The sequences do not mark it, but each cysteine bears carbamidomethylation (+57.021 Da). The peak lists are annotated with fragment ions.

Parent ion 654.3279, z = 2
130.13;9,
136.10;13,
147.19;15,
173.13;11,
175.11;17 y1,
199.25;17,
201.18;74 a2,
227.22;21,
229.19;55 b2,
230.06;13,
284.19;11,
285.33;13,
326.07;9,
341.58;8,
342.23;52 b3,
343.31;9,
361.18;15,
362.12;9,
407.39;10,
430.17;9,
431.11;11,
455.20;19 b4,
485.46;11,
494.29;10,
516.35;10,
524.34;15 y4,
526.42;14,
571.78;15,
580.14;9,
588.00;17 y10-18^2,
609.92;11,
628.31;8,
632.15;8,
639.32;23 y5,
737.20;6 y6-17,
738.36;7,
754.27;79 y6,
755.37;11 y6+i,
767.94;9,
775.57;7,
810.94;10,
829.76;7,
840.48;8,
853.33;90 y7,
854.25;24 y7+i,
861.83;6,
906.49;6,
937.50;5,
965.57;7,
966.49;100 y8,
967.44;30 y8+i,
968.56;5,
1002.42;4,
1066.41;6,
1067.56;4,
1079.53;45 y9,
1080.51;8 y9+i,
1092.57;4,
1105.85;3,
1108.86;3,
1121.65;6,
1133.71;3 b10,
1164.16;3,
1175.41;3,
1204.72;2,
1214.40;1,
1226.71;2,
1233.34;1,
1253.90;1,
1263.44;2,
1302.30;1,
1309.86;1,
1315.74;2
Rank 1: DIILVDDFSDR 0.99
Modified residues: none
Elemental formula: C57H90N14O21
Monoisotopic mass: 1306.6405 Da
Mass error: +0.6 ppm
Explained intensity: 61%
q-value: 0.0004
Protein match: Polypeptide N-acetylgalactosaminyltransferase (poc1bl, Q5CZV4)
Protein positions: 174-184
Taxon: Danio rerio
Precursor neutral mass: 1306.641 Da

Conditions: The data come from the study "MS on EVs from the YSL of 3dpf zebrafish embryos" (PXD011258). Material from Danio rerio was analysed. Embryos dissociated with collagenase I; exosomes isolated from supernatant by ultracentrifugation; GFP-trap enrichment; nanoLC C18 100 min gradient on Orbitrap Fusion, HCD with ion trap MS2. Experimental condition: material: extracellular vesicles. Proteins were subjected to digestion with trypsin. Recorded with HCD fragmentation (instrument: LTQ Orbitrap). Fragments were measured at unit resolution, so match them within 0.5 m/z.